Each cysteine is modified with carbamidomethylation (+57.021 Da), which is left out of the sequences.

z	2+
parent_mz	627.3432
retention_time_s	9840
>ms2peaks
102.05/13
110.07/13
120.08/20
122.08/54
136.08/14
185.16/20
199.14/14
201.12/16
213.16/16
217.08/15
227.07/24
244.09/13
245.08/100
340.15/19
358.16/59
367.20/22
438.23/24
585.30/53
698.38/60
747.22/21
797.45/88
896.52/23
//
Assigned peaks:
* 102.05 = a1
* 120.08 = Imm-F
* 136.08 = Imm-Y
* 185.16 = int LV-CO
* 199.14 = int VV
* 213.16 = int LV
* 217.08 = a2
* 227.07 = b2-H2O
* 245.08 = b2
* 340.15 = b3-H2O
* 358.16 = b3
* 367.20 = y3
* 438.23 = y4
* 585.30 = y5
* 698.38 = y6
* 797.45 = y7
* 896.52 = y8
Rank 1: EDLVVIFAGYK
Assignment confidence: 99%
Lower-ranked matches: none
Mods: none | Formula: C60H92N12O17 | Calculated mass: 1252.6703 Da | Precursor mass error: +1.2 ppm | Share of listed intensity explained: 83% | Cleavages seen: 7 of 10 | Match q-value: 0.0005 | Observed mass: 1252.672 Da | Residues the ladder does not order: E1-D2, G9-K11

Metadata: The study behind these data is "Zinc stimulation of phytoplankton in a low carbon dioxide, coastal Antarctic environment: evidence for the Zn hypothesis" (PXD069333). Experimental condition: organism: marine phytoplankton community (marine metagenome); material: seawater particulate biomass on GFF filter; setting: coastal Antarctic surface ocean, shipboard incubation; treatment: iron + zinc. The peptides come from proteins digested with trypsin. Source instrument: Orbitrap Fusion.